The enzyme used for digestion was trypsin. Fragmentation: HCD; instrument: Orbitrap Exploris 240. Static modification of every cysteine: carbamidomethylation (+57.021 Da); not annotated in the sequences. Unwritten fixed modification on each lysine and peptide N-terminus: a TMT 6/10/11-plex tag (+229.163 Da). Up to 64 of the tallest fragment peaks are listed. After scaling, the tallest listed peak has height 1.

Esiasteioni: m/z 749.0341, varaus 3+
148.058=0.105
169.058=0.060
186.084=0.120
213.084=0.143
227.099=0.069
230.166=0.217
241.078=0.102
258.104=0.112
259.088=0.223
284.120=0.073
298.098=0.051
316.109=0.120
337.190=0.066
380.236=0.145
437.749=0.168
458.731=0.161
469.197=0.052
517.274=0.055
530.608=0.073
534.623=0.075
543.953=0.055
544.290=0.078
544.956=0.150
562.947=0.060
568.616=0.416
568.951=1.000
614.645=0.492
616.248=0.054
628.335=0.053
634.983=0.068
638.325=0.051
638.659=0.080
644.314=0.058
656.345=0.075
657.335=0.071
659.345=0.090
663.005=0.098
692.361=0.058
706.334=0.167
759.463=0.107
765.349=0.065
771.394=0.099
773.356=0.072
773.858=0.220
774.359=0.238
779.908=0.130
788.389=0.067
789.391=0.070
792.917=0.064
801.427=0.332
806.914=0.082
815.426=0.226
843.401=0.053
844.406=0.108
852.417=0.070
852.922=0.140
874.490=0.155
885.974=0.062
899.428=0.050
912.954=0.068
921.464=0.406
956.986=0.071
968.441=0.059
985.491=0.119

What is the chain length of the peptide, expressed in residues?
A total of 17 residues.

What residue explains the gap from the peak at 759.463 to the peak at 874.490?
A gap of 115.027 fits aspartate (D), residue mass 115.027.

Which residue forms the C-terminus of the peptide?
The residue is glutamate (E).

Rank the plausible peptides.
KGDDQNRQTGAPDAGQE (99%)

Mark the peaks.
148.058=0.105 y(1)+
169.058=0.060 unassigned
186.084=0.120 unassigned
213.084=0.143 unassigned
227.099=0.069 unassigned
230.166=0.217 tag ion
241.078=0.102 unassigned
258.104=0.112 y(2)-H2O+
259.088=0.223 y(2)-NH3+
284.120=0.073 int APD
298.098=0.051 unassigned
316.109=0.120 y(3)-NH3+
337.190=0.066 unassigned
380.236=0.145 b(3)++
437.749=0.168 b(4)++
458.731=0.161 unassigned
469.197=0.052 int PDAGQ
517.274=0.055 unassigned
530.608=0.073 unassigned
534.623=0.075 unassigned
543.953=0.055 unassigned
544.290=0.078 unassigned
544.956=0.150 unassigned
562.947=0.060 unassigned
568.616=0.416 unassigned
568.951=1.000 unassigned
614.645=0.492 unassigned
616.248=0.054 y(6)+
628.335=0.053 b(7)-NH3++
634.983=0.068 unassigned
638.325=0.051 unassigned
638.659=0.080 unassigned
644.314=0.058 unassigned
656.345=0.075 unassigned
657.335=0.071 unassigned
659.345=0.090 unassigned
663.005=0.098 unassigned
692.361=0.058 b(8)-NH3++
706.334=0.167 unassigned
759.463=0.107 b(3)+
765.349=0.065 unassigned
771.394=0.099 b(10)-NH3++
773.356=0.072 unassigned
773.858=0.220 unassigned
774.359=0.238 unassigned
779.908=0.130 b(10)++
788.389=0.067 unassigned
789.391=0.070 unassigned
792.917=0.064 unassigned
801.427=0.332 unassigned
806.914=0.082 b(11)-NH3++
815.426=0.226 b(11)++
843.401=0.053 unassigned
844.406=0.108 unassigned
852.417=0.070 unassigned
852.922=0.140 unassigned
874.490=0.155 b(4)+
885.974=0.062 unassigned
899.428=0.050 unassigned
912.954=0.068 b(13)-NH3++
921.464=0.406 b(13)++
956.986=0.071 b(14)++
968.441=0.059 unassigned
985.491=0.119 b(15)++

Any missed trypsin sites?
Uncut after K1 and R7; total 2.

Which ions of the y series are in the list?
y1 and y6.

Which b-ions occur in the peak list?
b3, b4, b10, b11, b13, b14 and b15.